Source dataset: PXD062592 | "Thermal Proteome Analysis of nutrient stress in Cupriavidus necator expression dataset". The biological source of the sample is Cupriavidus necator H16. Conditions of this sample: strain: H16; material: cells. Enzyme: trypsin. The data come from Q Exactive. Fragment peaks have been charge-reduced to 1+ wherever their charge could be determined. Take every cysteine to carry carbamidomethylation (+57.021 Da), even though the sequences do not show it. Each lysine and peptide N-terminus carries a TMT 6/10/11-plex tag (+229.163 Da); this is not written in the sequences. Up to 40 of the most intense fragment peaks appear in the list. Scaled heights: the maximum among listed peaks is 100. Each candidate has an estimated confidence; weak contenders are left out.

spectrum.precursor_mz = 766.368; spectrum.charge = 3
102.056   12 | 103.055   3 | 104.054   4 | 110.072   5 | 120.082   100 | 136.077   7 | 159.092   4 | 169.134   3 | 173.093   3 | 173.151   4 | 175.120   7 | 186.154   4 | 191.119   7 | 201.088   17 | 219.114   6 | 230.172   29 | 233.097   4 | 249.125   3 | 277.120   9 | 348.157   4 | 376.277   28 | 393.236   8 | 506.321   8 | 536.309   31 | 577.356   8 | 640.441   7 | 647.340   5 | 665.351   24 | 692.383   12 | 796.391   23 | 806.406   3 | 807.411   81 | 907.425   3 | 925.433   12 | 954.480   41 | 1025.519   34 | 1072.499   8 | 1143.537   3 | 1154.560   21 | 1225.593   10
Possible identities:
  YIADDFAEAFEMECK: 99%
Calculated mass: 2296.0798 Da; Matched intensity: 93%; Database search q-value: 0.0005; Organism: Cupriavidus necator; Observed mass: 2296.082 Da; Residues the ladder does not order: none
Marked peaks: 102.06 imm. E, 104.05 imm. M, 120.08 imm. F, 136.08 imm. Y, 173.09 int(AE-CO), 191.12 int(FA-CO), 201.09 int(AE), 219.11 int(FA), 230.17 intact tag, 249.13 int(FE-CO), 277.12 int(FE), 348.16 int(FAE), 376.28 y(1), 393.24 b(1), 506.32 b(2), 536.31 y(2), 577.36 b(3), 647.34 y(3)-H2O, 665.35 y(3), 692.38 b(4), 796.39 y(4), 807.41 b(5), 907.43 y(5)-H2O, 925.43 y(5), 954.48 b(6), 1025.52 b(7), 1072.50 y(6), 1143.54 y(7), 1154.56 b(8), 1225.59 b(9)